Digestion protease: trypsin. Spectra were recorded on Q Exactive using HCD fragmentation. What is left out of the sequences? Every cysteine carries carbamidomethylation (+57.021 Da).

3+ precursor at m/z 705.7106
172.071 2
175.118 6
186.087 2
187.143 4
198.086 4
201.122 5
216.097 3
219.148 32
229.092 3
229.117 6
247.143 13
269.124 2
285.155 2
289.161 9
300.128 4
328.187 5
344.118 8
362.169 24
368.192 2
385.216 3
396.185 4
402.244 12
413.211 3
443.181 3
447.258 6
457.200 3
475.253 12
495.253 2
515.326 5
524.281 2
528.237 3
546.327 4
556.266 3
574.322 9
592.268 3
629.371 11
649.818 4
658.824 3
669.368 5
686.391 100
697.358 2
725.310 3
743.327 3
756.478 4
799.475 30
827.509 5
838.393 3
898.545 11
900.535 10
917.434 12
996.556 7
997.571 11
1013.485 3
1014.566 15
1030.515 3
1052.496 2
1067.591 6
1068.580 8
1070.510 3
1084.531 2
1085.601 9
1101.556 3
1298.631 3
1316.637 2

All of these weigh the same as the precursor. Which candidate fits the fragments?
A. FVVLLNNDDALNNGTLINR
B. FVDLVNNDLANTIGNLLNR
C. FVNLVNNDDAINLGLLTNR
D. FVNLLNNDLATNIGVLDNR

FVDLVNNDLANTIGNLLNR, listed as B. Count of matched b and y ions: 9 for A, 17 for B, 4 for C and 3 for D.

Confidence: 0.99
Matched peaks:
172.071: int(GN)
175.118: y1
186.087: int(AN)
198.086: int(NT-H2O)
201.122: int(DL-CO)
216.097: int(NT)
219.148: a2
229.092: int(NN)
229.117: int(DL)
247.143: b2
285.155: int(IGN)
289.161: y2
328.187: int(VDL)
344.118: int(NND)
362.169: b3
385.216: y3-NH3
402.244: y3
447.258: a4
457.200: int(NNDL)
475.253: b4
515.326: y4
546.327: a5
574.322: b5
629.371: y5
669.368: y6-NH3
686.391: y6
799.475: y7
917.434: b8
996.556: y9-H2O
1013.485: b9-NH3
1014.566: y9
1030.515: b9
1067.591: y10-H2O
1068.580: y10-NH3
1084.531: b10-NH3
1085.601: y10
1101.556: b10
1298.631: b12-H2O
1316.637: b12